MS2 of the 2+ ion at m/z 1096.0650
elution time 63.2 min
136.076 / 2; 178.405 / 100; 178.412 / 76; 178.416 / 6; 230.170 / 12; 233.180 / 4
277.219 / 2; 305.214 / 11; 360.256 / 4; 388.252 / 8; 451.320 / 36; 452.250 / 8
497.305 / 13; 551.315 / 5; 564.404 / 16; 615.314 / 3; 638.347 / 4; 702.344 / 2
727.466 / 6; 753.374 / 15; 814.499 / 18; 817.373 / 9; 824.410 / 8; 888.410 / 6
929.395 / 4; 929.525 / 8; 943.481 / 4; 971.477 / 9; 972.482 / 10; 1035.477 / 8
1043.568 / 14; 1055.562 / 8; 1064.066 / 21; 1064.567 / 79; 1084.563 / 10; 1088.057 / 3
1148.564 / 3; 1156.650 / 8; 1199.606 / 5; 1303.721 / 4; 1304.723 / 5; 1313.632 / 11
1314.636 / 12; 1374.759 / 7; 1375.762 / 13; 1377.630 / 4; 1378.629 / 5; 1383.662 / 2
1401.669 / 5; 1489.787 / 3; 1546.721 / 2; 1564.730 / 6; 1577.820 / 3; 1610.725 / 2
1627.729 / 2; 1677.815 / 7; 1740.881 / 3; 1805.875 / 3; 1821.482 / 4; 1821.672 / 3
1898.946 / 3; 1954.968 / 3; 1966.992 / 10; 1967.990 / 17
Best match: (+304.21)-M(+15.99)YSDAFLNDSYLK(+304.21)
Confidence in the match: 99%
Formula: C87[13C]14H153N17[15N]4O30S
Error: -0.4 ppm
Explained intensity: 42%
Bonds covered: 12 of 12
Measured neutral mass: 2190.115 Da
Residues whose order the peaks leave open: none
Assigned peaks: 136.076 -> Imm-Y | 305.214 -> cleaved tag | 451.320 -> y1 | 452.250 -> b1 | 551.315 -> b2-64 | 564.404 -> y2 | 615.314 -> b2 | 638.347 -> b3-64 | 702.344 -> b3 | 727.466 -> y3 | 753.374 -> b4-64 | 814.499 -> y4 | 817.373 -> b4 | 824.410 -> b5-64 | 888.410 -> b5 | 929.525 -> y5 | 971.477 -> b6-64 | 972.482 -> b6-64 isotope | 1035.477 -> b6 | 1043.568 -> y6 | 1064.066 -> precursor-64^2+ | 1084.563 -> b7-64 | 1148.564 -> b7 | 1156.650 -> y7 | 1303.721 -> y8 | 1304.723 -> y8 isotope | 1313.632 -> b9-64 | 1314.636 -> b9-64 isotope | 1374.759 -> y9 | 1377.630 -> b9 | 1378.629 -> b9 isotope | 1489.787 -> y10 | 1627.729 -> b11

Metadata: Biological source: Homo sapiens. Conditions of this sample: strain: HCT116; material: cell lysate; extract: soluble fraction after 48-58 °C heat gradient; multiplexed treatments: water control, O-acetyl-ADP-ribose, ADP-ribose, nicotinamide, NAD, AMP (1 mM each). The proteins underwent trypsin digestion. Acquired on Orbitrap Fusion Lumos with HCD.